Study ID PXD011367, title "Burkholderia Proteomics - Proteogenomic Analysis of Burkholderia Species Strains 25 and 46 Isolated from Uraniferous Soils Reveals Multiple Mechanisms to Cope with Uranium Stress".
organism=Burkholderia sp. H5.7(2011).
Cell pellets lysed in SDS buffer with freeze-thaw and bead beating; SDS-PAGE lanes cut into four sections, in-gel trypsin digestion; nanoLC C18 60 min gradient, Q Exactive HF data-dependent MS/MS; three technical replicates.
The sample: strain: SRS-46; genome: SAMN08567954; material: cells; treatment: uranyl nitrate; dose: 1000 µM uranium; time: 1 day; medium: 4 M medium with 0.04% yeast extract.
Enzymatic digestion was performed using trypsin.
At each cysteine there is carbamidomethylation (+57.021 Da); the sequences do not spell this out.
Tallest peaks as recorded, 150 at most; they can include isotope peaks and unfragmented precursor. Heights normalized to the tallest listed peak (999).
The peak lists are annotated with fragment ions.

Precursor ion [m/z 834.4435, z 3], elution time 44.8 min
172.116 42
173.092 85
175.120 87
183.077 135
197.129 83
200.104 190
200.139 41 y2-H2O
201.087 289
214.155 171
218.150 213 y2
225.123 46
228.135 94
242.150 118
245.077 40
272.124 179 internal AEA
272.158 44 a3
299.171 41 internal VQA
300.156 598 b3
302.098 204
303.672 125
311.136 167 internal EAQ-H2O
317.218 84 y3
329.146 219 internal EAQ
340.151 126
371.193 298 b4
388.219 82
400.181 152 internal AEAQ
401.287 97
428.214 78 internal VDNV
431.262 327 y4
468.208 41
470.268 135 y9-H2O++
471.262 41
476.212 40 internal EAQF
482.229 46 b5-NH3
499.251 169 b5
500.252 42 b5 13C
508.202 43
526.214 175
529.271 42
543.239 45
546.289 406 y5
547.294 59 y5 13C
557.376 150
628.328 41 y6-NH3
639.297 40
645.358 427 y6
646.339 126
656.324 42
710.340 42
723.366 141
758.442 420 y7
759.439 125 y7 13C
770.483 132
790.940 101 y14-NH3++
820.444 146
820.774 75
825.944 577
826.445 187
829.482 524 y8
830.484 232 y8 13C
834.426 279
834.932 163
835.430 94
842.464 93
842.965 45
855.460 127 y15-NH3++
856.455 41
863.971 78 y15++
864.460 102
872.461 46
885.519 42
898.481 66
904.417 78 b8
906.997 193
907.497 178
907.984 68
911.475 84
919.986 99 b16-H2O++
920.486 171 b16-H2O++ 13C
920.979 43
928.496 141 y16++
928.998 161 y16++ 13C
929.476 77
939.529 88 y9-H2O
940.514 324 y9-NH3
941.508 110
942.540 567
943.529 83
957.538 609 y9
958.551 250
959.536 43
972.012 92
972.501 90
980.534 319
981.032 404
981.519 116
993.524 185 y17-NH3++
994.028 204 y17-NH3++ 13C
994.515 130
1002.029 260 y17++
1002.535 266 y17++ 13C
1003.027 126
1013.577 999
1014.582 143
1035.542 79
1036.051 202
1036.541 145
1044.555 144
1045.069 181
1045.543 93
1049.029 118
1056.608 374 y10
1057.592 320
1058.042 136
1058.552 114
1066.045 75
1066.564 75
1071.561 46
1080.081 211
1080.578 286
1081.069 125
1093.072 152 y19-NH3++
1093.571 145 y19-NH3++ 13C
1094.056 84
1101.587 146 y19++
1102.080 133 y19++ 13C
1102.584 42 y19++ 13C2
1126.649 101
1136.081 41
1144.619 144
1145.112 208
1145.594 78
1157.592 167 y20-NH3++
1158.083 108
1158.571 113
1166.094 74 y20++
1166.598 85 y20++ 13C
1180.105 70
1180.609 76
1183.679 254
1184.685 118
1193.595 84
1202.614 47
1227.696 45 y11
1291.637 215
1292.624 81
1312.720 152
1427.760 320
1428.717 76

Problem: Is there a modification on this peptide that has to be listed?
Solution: Yes, namely carbamylation on K12.

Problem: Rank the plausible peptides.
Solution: VAEAQFEEQNKK(carb)VQALVDNVAK (0.85); alternatively VAEAQFEEQNK(carb)KVQALVDNVAK (0.05)